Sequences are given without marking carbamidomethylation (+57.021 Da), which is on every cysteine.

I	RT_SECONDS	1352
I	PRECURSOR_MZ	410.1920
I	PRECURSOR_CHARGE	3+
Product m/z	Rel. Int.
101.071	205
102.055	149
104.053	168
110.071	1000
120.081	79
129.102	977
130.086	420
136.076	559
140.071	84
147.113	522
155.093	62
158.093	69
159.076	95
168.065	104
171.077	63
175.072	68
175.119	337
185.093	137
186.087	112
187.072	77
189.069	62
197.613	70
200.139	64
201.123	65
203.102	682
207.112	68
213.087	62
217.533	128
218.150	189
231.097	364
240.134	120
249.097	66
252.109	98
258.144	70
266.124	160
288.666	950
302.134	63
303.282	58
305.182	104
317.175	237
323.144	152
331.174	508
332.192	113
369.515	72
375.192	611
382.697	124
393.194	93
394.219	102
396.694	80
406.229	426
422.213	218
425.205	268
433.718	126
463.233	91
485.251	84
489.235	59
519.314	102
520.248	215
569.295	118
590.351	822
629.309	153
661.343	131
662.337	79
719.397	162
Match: GGHYSSAYSTAK 90%
PTMs: none; Formula: C53H77N15O19; Theoretical neutral mass: 1227.5520 Da; Mass error: +1.8 ppm; Bonds covered: 5 of 11; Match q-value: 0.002; Source protein: Isoform 3 of Serine/threonine-protein kinase DCLK2 (DCLK2, Q8N568-3); Position in protein: 324-335; Species: Homo sapiens; Stretches of unproven order: G1-H3, Y4-A7, S9-T10
Fragment matches: [(147.11, "y1"), (218.15, "y2"), (406.23, "y4"), (569.30, "y5"), (489.24, "y9++"), (252.11, "b3"), (129.10, "y1-H2O"), (130.09, "y1-NH3"), (200.14, "y2-H2O"), (201.12, "y2-NH3"), (110.07, "immonium H"), (136.08, "immonium Y")]

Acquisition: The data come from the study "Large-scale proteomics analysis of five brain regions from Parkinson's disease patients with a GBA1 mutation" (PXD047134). Species of origin: Homo sapiens. Sample details: material: brain tissue; clinical group: idiopathic Parkinson's disease. Digestion of the proteins employed trypsin. Fragment spectra were generated by HCD and measured on Q Exactive HF.